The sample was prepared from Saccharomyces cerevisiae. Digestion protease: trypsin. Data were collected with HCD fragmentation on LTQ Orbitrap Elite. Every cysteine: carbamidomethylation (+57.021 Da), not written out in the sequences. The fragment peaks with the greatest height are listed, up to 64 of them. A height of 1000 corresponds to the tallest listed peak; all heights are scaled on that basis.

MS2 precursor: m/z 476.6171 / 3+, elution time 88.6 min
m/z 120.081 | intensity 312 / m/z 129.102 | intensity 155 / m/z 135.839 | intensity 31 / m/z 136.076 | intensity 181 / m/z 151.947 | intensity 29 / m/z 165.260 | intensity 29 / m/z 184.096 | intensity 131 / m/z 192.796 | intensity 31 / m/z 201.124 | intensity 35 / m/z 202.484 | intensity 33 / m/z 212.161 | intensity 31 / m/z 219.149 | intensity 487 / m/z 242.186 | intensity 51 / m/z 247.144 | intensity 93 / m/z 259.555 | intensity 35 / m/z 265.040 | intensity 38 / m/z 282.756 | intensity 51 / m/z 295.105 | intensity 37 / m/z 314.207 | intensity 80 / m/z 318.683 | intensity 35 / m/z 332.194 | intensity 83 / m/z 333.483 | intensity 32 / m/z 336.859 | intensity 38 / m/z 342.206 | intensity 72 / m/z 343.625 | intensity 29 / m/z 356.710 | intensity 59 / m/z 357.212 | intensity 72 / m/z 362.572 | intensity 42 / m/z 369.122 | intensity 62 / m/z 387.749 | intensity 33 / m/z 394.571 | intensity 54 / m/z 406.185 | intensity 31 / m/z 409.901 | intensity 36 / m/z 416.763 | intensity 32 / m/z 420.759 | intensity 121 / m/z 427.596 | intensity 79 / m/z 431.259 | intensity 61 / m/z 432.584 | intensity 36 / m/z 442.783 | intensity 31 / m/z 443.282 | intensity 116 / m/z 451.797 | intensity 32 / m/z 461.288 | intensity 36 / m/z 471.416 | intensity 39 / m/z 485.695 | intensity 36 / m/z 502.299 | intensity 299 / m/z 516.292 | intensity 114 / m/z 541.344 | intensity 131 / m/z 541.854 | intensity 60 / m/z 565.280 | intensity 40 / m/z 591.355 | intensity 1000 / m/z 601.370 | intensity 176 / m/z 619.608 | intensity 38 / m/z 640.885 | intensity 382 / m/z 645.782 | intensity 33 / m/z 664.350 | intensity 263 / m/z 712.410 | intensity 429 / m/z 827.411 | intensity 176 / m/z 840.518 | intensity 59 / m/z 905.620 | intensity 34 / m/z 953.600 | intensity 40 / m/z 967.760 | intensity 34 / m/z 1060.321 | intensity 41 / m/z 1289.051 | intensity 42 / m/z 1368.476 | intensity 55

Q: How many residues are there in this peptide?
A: Residue count: 11.

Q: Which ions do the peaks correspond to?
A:
m/z 120.081: F immonium
m/z 219.149: a2
m/z 247.144: b2
m/z 314.207: internal K[Succinyl]I-28
m/z 342.206: internal K[Succinyl]I
m/z 356.710: y6^2+
m/z 394.571: y9^3+
m/z 420.759: y7^2+
m/z 427.596: y10^3+
m/z 516.292: y4
m/z 591.355: y9^2+
m/z 640.885: y10^2+
m/z 712.410: y6
m/z 840.518: y7
m/z 953.600: y8

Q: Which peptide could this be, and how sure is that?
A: FVK[Succinyl]IKPVNNLR - 0.99
Likely interfering peptide: KLYCVYVAVGQK (3+, m/z 476.60): b2 242.186, y3 332.194, y4 431.259, y5 502.299, b4 565.280, y6 601.370, b5 664.350, b6 827.411